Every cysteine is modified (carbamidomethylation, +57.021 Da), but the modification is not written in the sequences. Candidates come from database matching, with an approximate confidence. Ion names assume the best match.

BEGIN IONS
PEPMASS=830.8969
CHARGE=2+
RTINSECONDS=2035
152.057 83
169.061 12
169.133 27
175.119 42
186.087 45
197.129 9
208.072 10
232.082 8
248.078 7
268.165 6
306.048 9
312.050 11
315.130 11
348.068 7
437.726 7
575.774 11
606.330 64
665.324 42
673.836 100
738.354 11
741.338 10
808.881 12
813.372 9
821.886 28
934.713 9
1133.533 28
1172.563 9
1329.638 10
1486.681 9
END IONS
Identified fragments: 169.061: b2-NH3, 169.133: internal PV-CO, 175.119: y1, 186.087: b2, 197.129: internal PV, 268.165: internal PVA, 315.130: b3, 575.774: y10(2+), 606.330: y5, 665.324: y12-NH3(2+), 673.836: y12(2+), 738.354: y13(2+), 821.886: prec-H2O(2+), 1133.533: y10-NH3, 1329.638: y12-NH3, 1486.681: b14
Peptide call: GQEPVAQETDSTSRR
ID confidence: 90%
Bond coverage: 5 of 14
From protein: MJ0042 family finger-like domain protein (SPO0336, Q5LXB6)
Position in protein: 168-182
Taxon: Ruegeria pomeroyi
Precursor neutral mass: 1659.779 Da
Residues whose order the peaks leave open: G1-Q2, P4-V5, A6-D10, S11-R14

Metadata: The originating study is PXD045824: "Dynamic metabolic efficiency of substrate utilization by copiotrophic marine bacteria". Organisms in this study: Alteromonas macleodii and Ruegeria pomeroyi DSS-3. Experimental condition: strain: DSS-3; material: cells; medium: glucose + acetate. Proteolysis was carried out with trypsin. Instrument | Orbitrap Fusion.